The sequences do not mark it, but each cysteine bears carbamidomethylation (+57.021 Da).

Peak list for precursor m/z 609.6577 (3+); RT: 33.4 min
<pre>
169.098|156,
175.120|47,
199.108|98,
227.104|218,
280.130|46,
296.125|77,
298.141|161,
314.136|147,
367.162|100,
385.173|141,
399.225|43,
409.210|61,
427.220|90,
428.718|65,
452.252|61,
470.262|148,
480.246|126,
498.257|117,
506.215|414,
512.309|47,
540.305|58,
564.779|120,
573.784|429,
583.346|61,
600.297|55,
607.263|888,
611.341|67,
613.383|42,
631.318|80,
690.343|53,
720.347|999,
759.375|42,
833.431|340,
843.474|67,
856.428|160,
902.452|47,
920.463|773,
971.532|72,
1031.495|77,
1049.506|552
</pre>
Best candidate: LRPFVTEQPQGDK[+42.0106]NR
Certainty: 90%
Modifications: acetylation on K13 | Chemical formula: C79H127N25O25 | Calculated monoisotopic mass: 1825.9435 Da | Precursor error: +4.3 ppm | Matched intensity: 8% | Bond coverage: 6 of 14 | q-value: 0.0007 | Protein match: Autophagy-related protein 40 (ATG40, Q99325)
Assignments: 175.120: y1; 428.718: y7²⁺; 613.383: b5; 631.318: y5; 759.375: y6; 843.474: b7; 856.428: y7; 971.532: b8

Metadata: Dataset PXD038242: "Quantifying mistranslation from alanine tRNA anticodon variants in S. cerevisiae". The biological source of the sample is Saccharomyces cerevisiae. Recorded for this sample: material: cells; medium: medium lacking leucine and uracil. Enzyme used for proteolysis: trypsin. Acquired on Orbitrap Eclipse with HCD.